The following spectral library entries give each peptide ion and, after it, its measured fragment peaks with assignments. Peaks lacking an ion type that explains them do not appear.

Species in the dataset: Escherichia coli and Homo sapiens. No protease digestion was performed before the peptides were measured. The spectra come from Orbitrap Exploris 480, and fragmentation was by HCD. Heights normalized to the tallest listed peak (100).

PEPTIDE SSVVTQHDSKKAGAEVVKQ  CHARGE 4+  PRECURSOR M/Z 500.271
> 110.071 16 [immonium H],
> 129.066 16 [y1-H2O],
> 130.050 20 [y1-NH3],
> 147.076 100 [y1],
> 159.113 25 [internal SV-CO],
> 171.149 22 [internal VV-CO],
> 173.129 6 [internal VT-CO],
> 175.071 37 [b2],
> 187.108 13 [internal SV],
> 199.145 10 [internal VV],
> 201.124 5 [internal VT],
> 228.172 10 [internal VK],
> 230.115 6 [internal TQ],
> 256.129 22 [b3-H2O],
> 274.141 7 [b3],
> 275.172 25 [y2],
> 374.242 7 [y3],
> 465.273 7 [y9 2+],
> 466.258 6 [y13 3+],
> 496.019 5 [prec-NH3 4+],
> 542.626 31 [y15 3+],
> 563.829 6 [y11-H2O 2+],
> 572.839 6 [y11 2+],
> 575.648 43 [y16 3+],
> 608.671 16 [y17 3+],
> 630.360 8 [y12 2+],
> 637.680 7 [y18 3+],
> 698.881 19 [y13 2+],
> 730.412 11 [y7],
> 754.396 8 [y14-NH3 2+],
> 762.914 6 [y14 2+],
> 801.443 10 [y8],
> 813.433 26 [y15 2+],
> 862.971 7 [y16 2+]
Match probability: 0.99

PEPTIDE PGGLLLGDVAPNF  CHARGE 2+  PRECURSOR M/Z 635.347
> 120.081 93 [immonium F],
> 141.103 7 [internal AP-CO],
> 143.118 6 [internal GL-CO],
> 155.082 6 [b2],
> 166.086 23 [y1],
> 169.098 9 [internal AP],
> 171.114 5 [internal GL],
> 184.108 12 [a3],
> 212.103 86 [b3],
> 263.103 14 [y2-NH3],
> 280.130 28 [y2],
> 297.193 20 [a4],
> 325.187 38 [b4],
> 360.156 34 [y3-NH3],
> 377.183 100 [y3],
> 410.278 18 [a5],
> 438.272 44 [b5],
> 448.219 11 [y4],
> 523.363 13 [a6],
> 551.357 24 [b6],
> 608.377 13 [b7],
> 705.396 13 [b8-H2O],
> 723.405 60 [b8],
> 822.474 26 [b9],
> 875.500 10 [b10-H2O],
> 893.511 31 [b10]
Match probability: 0.99

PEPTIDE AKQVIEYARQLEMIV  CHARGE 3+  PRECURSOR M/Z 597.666
> 118.086 57 [y1],
> 136.076 31 [immonium Y],
> 183.113 7 [b2-NH3],
> 200.140 36 [b2],
> 231.170 26 [y2],
> 328.198 21 [b3],
> 427.267 18 [b4],
> 540.352 12 [b5],
> 594.331 22 [b10 2+],
> 650.872 22 [b11 2+],
> 669.391 8 [b6],
> 706.882 11 [b12-NH3 2+],
> 715.393 100 [b12 2+],
> 780.914 26 [b13 2+],
> 832.455 8 [b7],
> 1233.630 12 [y10-H2O],
> 1429.785 13 [b12]
Match probability: 0.99

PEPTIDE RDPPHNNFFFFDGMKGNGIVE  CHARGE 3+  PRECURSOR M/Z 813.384
> 110.071 56 [immonium H],
> 120.081 92 [immonium F],
> 130.050 12 [y1-H2O],
> 148.061 37 [y1],
> 171.113 10 [internal GI],
> 185.092 14 [internal DP-CO],
> 213.087 11 [internal DP],
> 247.129 39 [y2],
> 272.135 100 [b2],
> 302.154 10 [b5 2+],
> 359.176 21 [b6 2+],
> 416.197 54 [b7 2+],
> 489.731 51 [b8 2+],
> 563.264 33 [b9 2+],
> 603.302 20 [b5],
> 636.798 16 [b10 2+],
> 716.392 10 [y7],
> 717.349 10 [b6],
> 796.355 16 [b13 2+],
> 904.456 14 [y9],
> 1019.486 13 [y10],
> 1097.523 13 [a9],
> 1125.527 12 [b9],
> 1166.548 15 [y11],
> 1313.621 11 [y12]
Match probability: 0.99